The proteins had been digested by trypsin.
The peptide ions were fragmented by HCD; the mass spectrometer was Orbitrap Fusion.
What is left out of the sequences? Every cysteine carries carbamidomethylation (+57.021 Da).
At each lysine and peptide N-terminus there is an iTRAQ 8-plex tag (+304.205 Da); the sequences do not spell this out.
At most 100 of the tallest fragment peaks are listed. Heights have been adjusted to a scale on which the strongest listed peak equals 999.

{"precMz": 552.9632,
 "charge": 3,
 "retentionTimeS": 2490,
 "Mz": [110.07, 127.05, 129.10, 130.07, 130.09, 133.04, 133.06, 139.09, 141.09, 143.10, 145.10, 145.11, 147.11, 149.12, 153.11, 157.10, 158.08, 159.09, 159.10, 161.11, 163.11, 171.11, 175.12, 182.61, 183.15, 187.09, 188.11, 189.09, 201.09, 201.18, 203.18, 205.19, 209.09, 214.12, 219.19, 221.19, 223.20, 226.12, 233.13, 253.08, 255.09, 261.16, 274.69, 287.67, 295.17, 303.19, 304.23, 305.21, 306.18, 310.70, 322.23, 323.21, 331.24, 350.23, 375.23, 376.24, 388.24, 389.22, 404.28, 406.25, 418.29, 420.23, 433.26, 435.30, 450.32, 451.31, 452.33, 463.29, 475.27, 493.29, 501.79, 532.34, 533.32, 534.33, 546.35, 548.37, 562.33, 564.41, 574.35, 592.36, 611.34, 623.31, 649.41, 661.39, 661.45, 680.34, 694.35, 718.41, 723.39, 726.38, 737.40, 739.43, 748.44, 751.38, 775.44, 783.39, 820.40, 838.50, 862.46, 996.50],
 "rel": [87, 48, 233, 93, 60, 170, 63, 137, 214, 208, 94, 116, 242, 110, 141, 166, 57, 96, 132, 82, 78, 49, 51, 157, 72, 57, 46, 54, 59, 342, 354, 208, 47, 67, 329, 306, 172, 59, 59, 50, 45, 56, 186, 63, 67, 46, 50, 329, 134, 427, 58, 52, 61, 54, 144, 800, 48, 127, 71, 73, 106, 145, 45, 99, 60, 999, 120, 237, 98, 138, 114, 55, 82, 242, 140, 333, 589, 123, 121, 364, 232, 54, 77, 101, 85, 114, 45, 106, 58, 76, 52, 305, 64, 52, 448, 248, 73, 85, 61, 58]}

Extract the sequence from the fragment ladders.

The precursor ion at m/z 552.9632 carries charge 3+, so its neutral mass is 1655.868 Da.

y ions, from the C-terminus, starting at water plus a proton (19.018):
y1 451.31: +432.29 = K(+304.21)
y2 611.34: +160.03 = C(+57.02)
y3 726.38: +115.04 = D
y4 783.39: +57.01 = G
y 996.50: +213.11 = a gap that may be G + R, or N + V (this step gives no order)
The gap from the last y ion to the whole peptide (MH+) is 660.38, which corresponds to residues not identified by this step

b-ion series, N-terminus onward, starting at 1.007 (a proton):
b1 376.24: +375.23 = A with the terminal +304.21
b2 562.33: +186.09 = W
b3 661.39: +99.06 = V
b4 718.41: +57.02 = G
b5 775.44: +57.03 = G

Joining the ladders at b 775.44 and y 783.39: 99.05 = V

The peptide AWVGGVGDCK is the match, with a theoretical mass of 1655.891 Da.

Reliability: 90%
Fragment annotation: 133.04 -> imm C(cam), 159.09 -> imm W, 214.12 -> internal-VGG, 306.18 -> y2^2+, 376.24 -> b1, 451.31 -> y1, 534.33 -> a2, 562.33 -> b2, 611.34 -> y2, 661.39 -> b3, 718.41 -> b4, 726.38 -> y3, 775.44 -> b5, 783.39 -> y4, 996.50 -> y7